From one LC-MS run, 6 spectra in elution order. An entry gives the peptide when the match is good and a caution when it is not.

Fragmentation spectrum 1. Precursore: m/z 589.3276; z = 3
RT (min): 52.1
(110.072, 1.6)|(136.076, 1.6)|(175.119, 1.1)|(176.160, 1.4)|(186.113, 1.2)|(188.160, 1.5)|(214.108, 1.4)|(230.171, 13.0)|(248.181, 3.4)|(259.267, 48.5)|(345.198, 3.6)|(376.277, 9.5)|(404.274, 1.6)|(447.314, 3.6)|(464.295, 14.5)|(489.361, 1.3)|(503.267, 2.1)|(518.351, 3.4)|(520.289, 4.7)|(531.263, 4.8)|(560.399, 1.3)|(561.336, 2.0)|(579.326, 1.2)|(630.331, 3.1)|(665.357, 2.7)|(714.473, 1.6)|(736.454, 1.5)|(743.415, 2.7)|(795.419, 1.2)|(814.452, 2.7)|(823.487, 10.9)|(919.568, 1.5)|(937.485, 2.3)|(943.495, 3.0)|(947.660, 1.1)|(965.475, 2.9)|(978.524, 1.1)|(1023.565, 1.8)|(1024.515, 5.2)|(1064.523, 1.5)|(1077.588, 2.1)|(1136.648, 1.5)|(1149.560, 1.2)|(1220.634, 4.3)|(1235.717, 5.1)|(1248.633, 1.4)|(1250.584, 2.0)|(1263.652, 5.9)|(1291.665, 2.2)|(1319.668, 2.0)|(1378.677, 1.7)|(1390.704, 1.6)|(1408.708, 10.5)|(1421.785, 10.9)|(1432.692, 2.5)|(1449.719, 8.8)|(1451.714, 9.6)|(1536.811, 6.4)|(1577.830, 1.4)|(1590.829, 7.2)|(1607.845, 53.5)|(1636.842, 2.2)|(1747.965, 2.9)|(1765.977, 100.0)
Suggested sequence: (+229.16)-DGEVLAESPVAAK(+229.16) + a sodium ion in place of a proton (+21.982 Da) (site open), 90%
Assigned peaks:
(110.072, 1.6) "unassigned"|(136.076, 1.6) "unassigned"|(175.119, 1.1) "unassigned"|(176.160, 1.4) "unassigned"|(186.113, 1.2) "unassigned"|(188.160, 1.5) "unassigned"|(214.108, 1.4) "unassigned"|(230.171, 13.0) "tag ion"|(248.181, 3.4) "unassigned"|(259.267, 48.5) "unassigned"|(345.198, 3.6) "b1+"|(376.277, 9.5) "y1+"|(404.274, 1.6) "unassigned"|(447.314, 3.6) "y2+"|(464.295, 14.5) "unassigned"|(489.361, 1.3) "unassigned"|(503.267, 2.1) "a3+"|(518.351, 3.4) "y3+"|(520.289, 4.7) "unassigned"|(531.263, 4.8) "b3+"|(560.399, 1.3) "unassigned"|(561.336, 2.0) "unassigned"|(579.326, 1.2) "unassigned"|(630.331, 3.1) "b4+"|(665.357, 2.7) "unassigned"|(714.473, 1.6) "y5+"|(736.454, 1.5) "unassigned"|(743.415, 2.7) "b5+"|(795.419, 1.2) "unassigned"|(814.452, 2.7) "b6+"|(823.487, 10.9) "unassigned"|(919.568, 1.5) "unassigned"|(937.485, 2.3) "a7+"|(943.495, 3.0) "unassigned"|(947.660, 1.1) "unassigned"|(965.475, 2.9) "b7+"|(978.524, 1.1) "unassigned"|(1023.565, 1.8) "y8+"|(1024.515, 5.2) "unassigned"|(1064.523, 1.5) "unassigned"|(1077.588, 2.1) "unassigned"|(1136.648, 1.5) "y9+"|(1149.560, 1.2) "b9+"|(1220.634, 4.3) "a10+"|(1235.717, 5.1) "y10+"|(1248.633, 1.4) "b10+"|(1250.584, 2.0) "unassigned"|(1263.652, 5.9) "unassigned"|(1291.665, 2.2) "unassigned"|(1319.668, 2.0) "b11+"|(1378.677, 1.7) "unassigned"|(1390.704, 1.6) "b12+"|(1408.708, 10.5) "unassigned"|(1421.785, 10.9) "y12+"|(1432.692, 2.5) "unassigned"|(1449.719, 8.8) "unassigned"|(1451.714, 9.6) "unassigned"|(1536.811, 6.4) "unassigned"|(1577.830, 1.4) "unassigned"|(1590.829, 7.2) "unassigned"|(1607.845, 53.5) "unassigned"|(1636.842, 2.2) "unassigned"|(1747.965, 2.9) "unassigned"|(1765.977, 100.0) "precursor+"

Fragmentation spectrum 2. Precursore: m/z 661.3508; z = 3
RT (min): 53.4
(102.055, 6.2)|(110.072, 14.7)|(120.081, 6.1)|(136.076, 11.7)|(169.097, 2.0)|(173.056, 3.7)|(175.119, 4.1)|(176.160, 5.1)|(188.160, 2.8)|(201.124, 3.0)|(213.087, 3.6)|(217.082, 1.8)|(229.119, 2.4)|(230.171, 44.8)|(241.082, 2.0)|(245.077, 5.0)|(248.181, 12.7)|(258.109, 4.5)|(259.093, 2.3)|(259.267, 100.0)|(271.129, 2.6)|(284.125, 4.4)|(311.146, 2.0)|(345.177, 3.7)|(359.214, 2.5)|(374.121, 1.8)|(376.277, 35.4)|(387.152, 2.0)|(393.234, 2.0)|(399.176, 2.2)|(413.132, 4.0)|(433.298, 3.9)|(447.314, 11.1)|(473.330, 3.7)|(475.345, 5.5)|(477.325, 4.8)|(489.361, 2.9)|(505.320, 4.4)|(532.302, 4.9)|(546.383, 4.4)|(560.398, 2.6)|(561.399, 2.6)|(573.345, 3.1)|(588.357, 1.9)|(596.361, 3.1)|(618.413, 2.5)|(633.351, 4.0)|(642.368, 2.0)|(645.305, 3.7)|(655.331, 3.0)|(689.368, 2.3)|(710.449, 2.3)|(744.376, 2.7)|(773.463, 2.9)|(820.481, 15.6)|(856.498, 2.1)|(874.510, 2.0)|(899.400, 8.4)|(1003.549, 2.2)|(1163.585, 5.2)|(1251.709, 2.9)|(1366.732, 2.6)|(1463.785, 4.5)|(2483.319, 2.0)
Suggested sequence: unknown

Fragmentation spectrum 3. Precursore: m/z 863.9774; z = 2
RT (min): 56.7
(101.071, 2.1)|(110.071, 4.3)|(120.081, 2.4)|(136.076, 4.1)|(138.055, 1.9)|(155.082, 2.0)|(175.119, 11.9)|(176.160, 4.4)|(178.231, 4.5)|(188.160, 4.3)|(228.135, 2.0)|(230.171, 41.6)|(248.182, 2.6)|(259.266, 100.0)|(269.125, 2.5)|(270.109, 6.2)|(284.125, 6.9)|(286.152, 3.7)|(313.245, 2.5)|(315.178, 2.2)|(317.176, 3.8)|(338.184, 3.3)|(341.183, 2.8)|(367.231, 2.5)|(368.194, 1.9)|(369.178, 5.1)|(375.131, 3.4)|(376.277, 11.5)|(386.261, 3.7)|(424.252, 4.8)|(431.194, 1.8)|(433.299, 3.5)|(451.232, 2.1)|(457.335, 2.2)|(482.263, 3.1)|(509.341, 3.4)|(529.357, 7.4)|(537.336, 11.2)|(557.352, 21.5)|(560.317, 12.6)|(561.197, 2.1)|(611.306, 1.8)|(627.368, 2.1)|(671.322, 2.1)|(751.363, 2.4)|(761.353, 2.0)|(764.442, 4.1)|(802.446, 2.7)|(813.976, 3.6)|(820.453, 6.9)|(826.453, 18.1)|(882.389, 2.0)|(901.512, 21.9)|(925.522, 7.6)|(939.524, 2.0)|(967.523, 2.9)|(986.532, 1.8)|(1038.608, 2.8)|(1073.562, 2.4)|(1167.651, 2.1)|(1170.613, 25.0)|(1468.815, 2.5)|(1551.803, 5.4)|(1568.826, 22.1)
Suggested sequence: (+229.16)-VK(+100.02)PGDVLEGTVQR, 90%
Assigned peaks:
(101.071, 2.1) "Imm-Q"|(110.071, 4.3) "unassigned"|(120.081, 2.4) "unassigned"|(136.076, 4.1) "unassigned"|(138.055, 1.9) "unassigned"|(155.082, 2.0) "unassigned"|(175.119, 11.9) "y1+"|(176.160, 4.4) "unassigned"|(178.231, 4.5) "unassigned"|(188.160, 4.3) "unassigned"|(228.135, 2.0) "unassigned"|(230.171, 41.6) "tag ion"|(248.182, 2.6) "unassigned"|(259.266, 100.0) "unassigned"|(269.125, 2.5) "unassigned"|(270.109, 6.2) "internal-PGD"|(284.125, 6.9) "unassigned"|(286.152, 3.7) "y2-NH3+"|(313.245, 2.5) "unassigned"|(315.178, 2.2) "unassigned"|(317.176, 3.8) "unassigned"|(338.184, 3.3) "unassigned"|(341.183, 2.8) "unassigned"|(367.231, 2.5) "unassigned"|(368.194, 1.9) "unassigned"|(369.178, 5.1) "internal-PGDV"|(375.131, 3.4) "unassigned"|(376.277, 11.5) "unassigned"|(386.261, 3.7) "unassigned"|(424.252, 4.8) "unassigned"|(431.194, 1.8) "unassigned"|(433.299, 3.5) "unassigned"|(451.232, 2.1) "unassigned"|(457.335, 2.2) "unassigned"|(482.263, 3.1) "internal-PGDVL"|(509.341, 3.4) "unassigned"|(529.357, 7.4) "a2+"|(537.336, 11.2) "unassigned"|(557.352, 21.5) "b2+"|(560.317, 12.6) "y5+"|(561.197, 2.1) "unassigned"|(611.306, 1.8) "internal-PGDVLE"|(627.368, 2.1) "unassigned"|(671.322, 2.1) "unassigned"|(751.363, 2.4) "unassigned"|(761.353, 2.0) "unassigned"|(764.442, 4.1) "unassigned"|(802.446, 2.7) "y7+"|(813.976, 3.6) "unassigned"|(820.453, 6.9) "unassigned"|(826.453, 18.1) "b5+"|(882.389, 2.0) "unassigned"|(901.512, 21.9) "y8+"|(925.522, 7.6) "b6+"|(939.524, 2.0) "unassigned"|(967.523, 2.9) "unassigned"|(986.532, 1.8) "unassigned"|(1038.608, 2.8) "b7+"|(1073.562, 2.4) "y10+"|(1167.651, 2.1) "b8+"|(1170.613, 25.0) "y11+"|(1468.815, 2.5) "unassigned"|(1551.803, 5.4) "unassigned"|(1568.826, 22.1) "unassigned"

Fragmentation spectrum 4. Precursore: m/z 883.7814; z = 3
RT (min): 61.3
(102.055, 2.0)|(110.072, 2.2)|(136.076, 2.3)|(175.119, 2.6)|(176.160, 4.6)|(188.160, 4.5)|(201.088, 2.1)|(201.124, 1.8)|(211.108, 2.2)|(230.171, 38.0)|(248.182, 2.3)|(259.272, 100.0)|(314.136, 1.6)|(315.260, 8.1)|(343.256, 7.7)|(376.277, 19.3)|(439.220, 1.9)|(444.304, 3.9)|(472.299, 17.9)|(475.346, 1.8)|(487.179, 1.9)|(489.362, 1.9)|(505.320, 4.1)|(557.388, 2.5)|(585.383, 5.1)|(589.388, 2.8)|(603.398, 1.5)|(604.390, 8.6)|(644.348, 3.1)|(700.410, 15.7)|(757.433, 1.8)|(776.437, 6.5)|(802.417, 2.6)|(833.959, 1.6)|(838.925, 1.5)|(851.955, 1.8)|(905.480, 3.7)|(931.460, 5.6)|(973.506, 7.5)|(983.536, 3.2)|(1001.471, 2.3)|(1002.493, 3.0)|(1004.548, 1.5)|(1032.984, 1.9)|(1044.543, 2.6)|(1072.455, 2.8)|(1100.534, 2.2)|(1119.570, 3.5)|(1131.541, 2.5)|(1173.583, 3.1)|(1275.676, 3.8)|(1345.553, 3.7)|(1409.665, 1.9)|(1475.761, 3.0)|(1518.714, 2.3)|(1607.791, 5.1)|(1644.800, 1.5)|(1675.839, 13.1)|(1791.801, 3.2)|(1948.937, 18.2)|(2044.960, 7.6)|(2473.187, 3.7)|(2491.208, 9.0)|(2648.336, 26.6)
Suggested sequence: (+229.16)-LEIN(+0.98)GTDAEAERDVEGDVEK(+229.16) via the M+1 peak, 90%
Assigned peaks:
(102.055, 2.0) "Imm-E"|(110.072, 2.2) "unassigned"|(136.076, 2.3) "unassigned"|(175.119, 2.6) "unassigned"|(176.160, 4.6) "unassigned"|(188.160, 4.5) "unassigned"|(201.088, 2.1) "unassigned"|(201.124, 1.8) "unassigned"|(211.108, 2.2) "unassigned"|(230.171, 38.0) "tag ion"|(248.182, 2.3) "unassigned"|(259.272, 100.0) "unassigned"|(314.136, 1.6) "unassigned"|(315.260, 8.1) "a1+"|(343.256, 7.7) "b1+"|(376.277, 19.3) "y1+"|(439.220, 1.9) "unassigned"|(444.304, 3.9) "a2+"|(472.299, 17.9) "b2+"|(475.346, 1.8) "unassigned"|(487.179, 1.9) "unassigned"|(489.362, 1.9) "unassigned"|(505.320, 4.1) "y2+"|(557.388, 2.5) "a3+"|(585.383, 5.1) "b3+"|(589.388, 2.8) "unassigned"|(603.398, 1.5) "unassigned"|(604.390, 8.6) "y3+"|(644.348, 3.1) "unassigned"|(700.410, 15.7) "b4+"|(757.433, 1.8) "b5+"|(776.437, 6.5) "y5+"|(802.417, 2.6) "unassigned"|(833.959, 1.6) "unassigned"|(838.925, 1.5) "unassigned"|(851.955, 1.8) "unassigned"|(905.480, 3.7) "y6+"|(931.460, 5.6) "unassigned"|(973.506, 7.5) "b7+"|(983.536, 3.2) "unassigned"|(1001.471, 2.3) "unassigned"|(1002.493, 3.0) "unassigned"|(1004.548, 1.5) "y7+"|(1032.984, 1.9) "unassigned"|(1044.543, 2.6) "b8+"|(1072.455, 2.8) "unassigned"|(1100.534, 2.2) "unassigned"|(1119.570, 3.5) "y8+"|(1131.541, 2.5) "unassigned"|(1173.583, 3.1) "b9+"|(1275.676, 3.8) "y9+"|(1345.553, 3.7) "unassigned"|(1409.665, 1.9) "unassigned"|(1475.761, 3.0) "y11+"|(1518.714, 2.3) "unassigned"|(1607.791, 5.1) "unassigned"|(1644.800, 1.5) "b13+"|(1675.839, 13.1) "y13+"|(1791.801, 3.2) "unassigned"|(1948.937, 18.2) "y16+"|(2044.960, 7.6) "b17+"|(2473.187, 3.7) "unassigned"|(2491.208, 9.0) "unassigned"|(2648.336, 26.6) "precursor+"

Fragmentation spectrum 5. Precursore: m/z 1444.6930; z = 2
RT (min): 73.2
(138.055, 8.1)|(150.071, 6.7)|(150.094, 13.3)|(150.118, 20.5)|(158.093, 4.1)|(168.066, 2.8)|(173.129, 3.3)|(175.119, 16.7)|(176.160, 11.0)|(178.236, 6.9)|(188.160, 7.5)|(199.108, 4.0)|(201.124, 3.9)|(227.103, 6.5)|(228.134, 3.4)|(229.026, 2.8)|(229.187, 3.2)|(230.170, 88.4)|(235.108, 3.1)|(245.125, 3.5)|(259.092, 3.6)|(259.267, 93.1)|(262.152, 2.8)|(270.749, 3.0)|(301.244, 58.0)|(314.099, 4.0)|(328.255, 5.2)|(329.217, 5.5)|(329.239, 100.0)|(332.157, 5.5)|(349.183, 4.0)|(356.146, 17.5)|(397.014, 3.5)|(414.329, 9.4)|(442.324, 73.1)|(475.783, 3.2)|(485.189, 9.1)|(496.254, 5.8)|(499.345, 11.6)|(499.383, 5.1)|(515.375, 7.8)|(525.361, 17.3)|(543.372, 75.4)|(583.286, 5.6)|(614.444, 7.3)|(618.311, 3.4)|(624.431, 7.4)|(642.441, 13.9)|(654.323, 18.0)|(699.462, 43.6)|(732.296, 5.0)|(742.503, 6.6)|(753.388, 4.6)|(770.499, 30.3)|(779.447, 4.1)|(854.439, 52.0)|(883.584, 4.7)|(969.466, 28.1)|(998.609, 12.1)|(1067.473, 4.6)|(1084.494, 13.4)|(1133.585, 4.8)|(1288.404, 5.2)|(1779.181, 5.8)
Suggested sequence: (+229.16)-VITVGALDDNNTASSDDDTVASFSSR via the M+2 peak, 90%
Assigned peaks:
(138.055, 8.1) "unassigned"|(150.071, 6.7) "unassigned"|(150.094, 13.3) "unassigned"|(150.118, 20.5) "unassigned"|(158.093, 4.1) "y1-NH3+"|(168.066, 2.8) "unassigned"|(173.129, 3.3) "internal-TV-CO"|(175.119, 16.7) "y1+"|(176.160, 11.0) "unassigned"|(178.236, 6.9) "unassigned"|(188.160, 7.5) "unassigned"|(199.108, 4.0) "unassigned"|(201.124, 3.9) "internal-TV"|(227.103, 6.5) "unassigned"|(228.134, 3.4) "internal-VGA"|(229.026, 2.8) "unassigned"|(229.187, 3.2) "unassigned"|(230.170, 88.4) "tag ion"|(235.108, 3.1) "internal-SF"|(245.125, 3.5) "y2-NH3+"|(259.092, 3.6) "unassigned"|(259.267, 93.1) "unassigned"|(262.152, 2.8) "y2+"|(270.749, 3.0) "unassigned"|(301.244, 58.0) "a1+"|(314.099, 4.0) "unassigned"|(328.255, 5.2) "unassigned"|(329.217, 5.5) "unassigned"|(329.239, 100.0) "b1+"|(332.157, 5.5) "y3-NH3+"|(349.183, 4.0) "y3+"|(356.146, 17.5) "unassigned"|(397.014, 3.5) "unassigned"|(414.329, 9.4) "a2+"|(442.324, 73.1) "b2+"|(475.783, 3.2) "unassigned"|(485.189, 9.1) "unassigned"|(496.254, 5.8) "y4+"|(499.345, 11.6) "unassigned"|(499.383, 5.1) "unassigned"|(515.375, 7.8) "a3+"|(525.361, 17.3) "b3-H2O+"|(543.372, 75.4) "b3+"|(583.286, 5.6) "y5+"|(614.444, 7.3) "a4+"|(618.311, 3.4) "unassigned"|(624.431, 7.4) "b4-H2O+"|(642.441, 13.9) "b4+"|(654.323, 18.0) "y6+"|(699.462, 43.6) "b5+"|(732.296, 5.0) "unassigned"|(742.503, 6.6) "a6+"|(753.388, 4.6) "y7+"|(770.499, 30.3) "b6+"|(779.447, 4.1) "unassigned"|(854.439, 52.0) "y8+"|(883.584, 4.7) "b7+"|(969.466, 28.1) "y9+"|(998.609, 12.1) "b8+"|(1067.473, 4.6) "y10-NH3+"|(1084.494, 13.4) "y10+"|(1133.585, 4.8) "unassigned"|(1288.404, 5.2) "unassigned"|(1779.181, 5.8) "unassigned"

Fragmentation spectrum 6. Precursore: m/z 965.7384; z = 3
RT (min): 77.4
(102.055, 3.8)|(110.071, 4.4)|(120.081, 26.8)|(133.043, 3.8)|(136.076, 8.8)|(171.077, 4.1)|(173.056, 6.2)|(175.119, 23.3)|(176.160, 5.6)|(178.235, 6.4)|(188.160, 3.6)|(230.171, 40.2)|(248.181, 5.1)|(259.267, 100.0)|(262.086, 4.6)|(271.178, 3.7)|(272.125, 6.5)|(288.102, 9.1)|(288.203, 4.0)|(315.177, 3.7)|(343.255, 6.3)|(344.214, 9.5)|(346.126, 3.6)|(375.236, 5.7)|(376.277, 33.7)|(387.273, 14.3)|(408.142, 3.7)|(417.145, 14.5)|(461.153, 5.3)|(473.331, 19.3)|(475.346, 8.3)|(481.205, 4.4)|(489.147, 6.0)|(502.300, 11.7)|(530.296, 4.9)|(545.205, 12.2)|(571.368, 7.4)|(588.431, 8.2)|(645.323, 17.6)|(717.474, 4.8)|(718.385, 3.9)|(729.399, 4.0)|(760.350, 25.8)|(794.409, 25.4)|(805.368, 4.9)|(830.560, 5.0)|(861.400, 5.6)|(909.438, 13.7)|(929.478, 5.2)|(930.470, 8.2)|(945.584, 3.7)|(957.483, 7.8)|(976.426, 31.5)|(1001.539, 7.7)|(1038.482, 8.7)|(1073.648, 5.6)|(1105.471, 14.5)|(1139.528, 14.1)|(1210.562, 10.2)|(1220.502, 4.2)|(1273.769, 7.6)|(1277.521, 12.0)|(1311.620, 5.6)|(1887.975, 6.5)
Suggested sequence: (+229.16)-NWDDTDEN(+0.98)GFC(+57.02)TATEDYEDVIR, 90%
Assigned peaks:
(102.055, 3.8) "Imm-E"|(110.071, 4.4) "unassigned"|(120.081, 26.8) "Imm-F"|(133.043, 3.8) "Imm-C(cam)"|(136.076, 8.8) "Imm-Y"|(171.077, 4.1) "unassigned"|(173.056, 6.2) "internal-N(+0.98)G"|(175.119, 23.3) "y1+"|(176.160, 5.6) "unassigned"|(178.235, 6.4) "unassigned"|(188.160, 3.6) "unassigned"|(230.171, 40.2) "tag ion"|(248.181, 5.1) "unassigned"|(259.267, 100.0) "unassigned"|(262.086, 4.6) "internal-C(+57.02)T"|(271.178, 3.7) "y2-NH3+"|(272.125, 6.5) "unassigned"|(288.102, 9.1) "unassigned"|(288.203, 4.0) "y2+"|(315.177, 3.7) "unassigned"|(343.255, 6.3) "unassigned"|(344.214, 9.5) "b1+"|(346.126, 3.6) "internal-TDE"|(375.236, 5.7) "unassigned"|(376.277, 33.7) "unassigned"|(387.273, 14.3) "y3+"|(408.142, 3.7) "internal-EDY"|(417.145, 14.5) "internal-WDD"|(461.153, 5.3) "internal-DTDE"|(473.331, 19.3) "unassigned"|(475.346, 8.3) "unassigned"|(481.205, 4.4) "unassigned"|(489.147, 6.0) "unassigned"|(502.300, 11.7) "y4+"|(530.296, 4.9) "b2+"|(545.205, 12.2) "unassigned"|(571.368, 7.4) "unassigned"|(588.431, 8.2) "unassigned"|(645.323, 17.6) "b3+"|(717.474, 4.8) "unassigned"|(718.385, 3.9) "unassigned"|(729.399, 4.0) "unassigned"|(760.350, 25.8) "b4+"|(794.409, 25.4) "y6+"|(805.368, 4.9) "unassigned"|(830.560, 5.0) "unassigned"|(861.400, 5.6) "b5+"|(909.438, 13.7) "y7+"|(929.478, 5.2) "unassigned"|(930.470, 8.2) "unassigned"|(945.584, 3.7) "unassigned"|(957.483, 7.8) "unassigned"|(976.426, 31.5) "b6+"|(1001.539, 7.7) "unassigned"|(1038.482, 8.7) "y8+"|(1073.648, 5.6) "unassigned"|(1105.471, 14.5) "b7+"|(1139.528, 14.1) "y9+"|(1210.562, 10.2) "y10+"|(1220.502, 4.2) "b8+"|(1273.769, 7.6) "unassigned"|(1277.521, 12.0) "b9+"|(1311.620, 5.6) "y11+"|(1887.975, 6.5) "unassigned"

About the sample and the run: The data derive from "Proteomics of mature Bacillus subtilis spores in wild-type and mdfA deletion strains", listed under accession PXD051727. Taxon: Bacillus subtilis PY79. The sample: strain: PY79; material: mature spores; extract: high pH reversed-phase peptide fraction; fraction: 1. Digest: trypsin. MS/MS acquired on Orbitrap Fusion.